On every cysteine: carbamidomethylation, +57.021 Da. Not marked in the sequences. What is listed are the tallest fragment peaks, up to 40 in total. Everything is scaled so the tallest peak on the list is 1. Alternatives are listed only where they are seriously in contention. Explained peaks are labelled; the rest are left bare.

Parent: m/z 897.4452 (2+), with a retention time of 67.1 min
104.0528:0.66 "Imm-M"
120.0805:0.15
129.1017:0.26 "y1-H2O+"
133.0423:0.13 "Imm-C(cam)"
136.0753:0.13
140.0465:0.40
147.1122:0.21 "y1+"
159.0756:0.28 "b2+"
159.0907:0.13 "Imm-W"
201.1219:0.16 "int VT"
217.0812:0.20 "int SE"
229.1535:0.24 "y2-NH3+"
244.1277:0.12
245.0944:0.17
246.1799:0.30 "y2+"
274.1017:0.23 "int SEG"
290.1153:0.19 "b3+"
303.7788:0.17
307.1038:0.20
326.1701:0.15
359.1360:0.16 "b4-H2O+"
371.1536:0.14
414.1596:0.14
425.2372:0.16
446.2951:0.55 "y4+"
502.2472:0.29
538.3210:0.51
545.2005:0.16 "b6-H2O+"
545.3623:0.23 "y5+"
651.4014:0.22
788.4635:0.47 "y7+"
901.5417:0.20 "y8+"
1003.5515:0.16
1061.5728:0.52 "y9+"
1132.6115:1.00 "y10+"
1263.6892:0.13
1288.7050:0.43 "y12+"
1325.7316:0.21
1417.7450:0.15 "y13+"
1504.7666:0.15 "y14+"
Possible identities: {"SAMSEGVACLGWVTVVK": "99%"}
Modifications: only the fixed ones
Elemental formula: C78H128N20O24S2
Calculated monoisotopic mass: 1792.8852 Da
Mass error: -5.2 ppm
Bonds covered: 12 of 16
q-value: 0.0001
Source protein: Adenylyl cyclase-associated protein (LOC116292297, A0A6P8HGA7)
Precursor neutral mass: 1792.876 Da
Termini: one end was not made by the enzyme
Stretches of unproven order: S1-A2, G6-V7, G11-W12, T14-V15

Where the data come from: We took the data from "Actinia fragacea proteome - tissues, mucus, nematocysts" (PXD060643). Taxon: Actinia fragacea. Recorded for this sample: extract: SDT buffer protein extract, trypsin digest. The digest was prepared with trypsin. The mass spectrometer used was Q Exactive HF, with HCD as the fragmentation method.